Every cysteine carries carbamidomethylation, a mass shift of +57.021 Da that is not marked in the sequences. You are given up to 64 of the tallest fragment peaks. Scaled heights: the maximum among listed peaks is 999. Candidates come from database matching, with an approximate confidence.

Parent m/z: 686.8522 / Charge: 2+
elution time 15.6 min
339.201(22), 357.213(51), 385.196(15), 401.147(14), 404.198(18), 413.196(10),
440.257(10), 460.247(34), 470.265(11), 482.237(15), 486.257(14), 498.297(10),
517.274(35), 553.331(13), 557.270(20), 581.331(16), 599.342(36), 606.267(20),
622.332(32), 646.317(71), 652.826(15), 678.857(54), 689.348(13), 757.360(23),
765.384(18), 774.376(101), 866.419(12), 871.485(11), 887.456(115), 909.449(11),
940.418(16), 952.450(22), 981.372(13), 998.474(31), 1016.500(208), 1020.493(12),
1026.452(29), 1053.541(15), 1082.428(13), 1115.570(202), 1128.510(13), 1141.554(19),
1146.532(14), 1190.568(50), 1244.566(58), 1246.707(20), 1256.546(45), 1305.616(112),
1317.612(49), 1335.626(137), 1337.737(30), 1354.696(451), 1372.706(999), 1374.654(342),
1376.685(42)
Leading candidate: EKVELQELNDR (fairly high)
Mods: none; Chemical formula: C57H97N17O22; Intensity explained: 51%; Cleavages seen: 7 of 10; Observed mass: 1371.690 Da; Termini: one end was not made by the enzyme; Order not shown by the fragments: L8-R11
Annotation: 339.201 -> b3-H2O, 357.213 -> b3, 470.265 -> int VELQ, 486.257 -> b4, 517.274 -> y4, 581.331 -> b5-H2O, 599.342 -> b5, 622.332 -> y10++, 646.317 -> y5, 774.376 -> y6, 887.456 -> y7, 1016.500 -> y8, 1115.570 -> y9, 1372.706 -> parent

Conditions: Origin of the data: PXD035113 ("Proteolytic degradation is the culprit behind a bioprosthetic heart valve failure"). The biological material was derived from Homo sapiens. Cleavage enzyme: trypsin. For these measurements the instrument was maXis.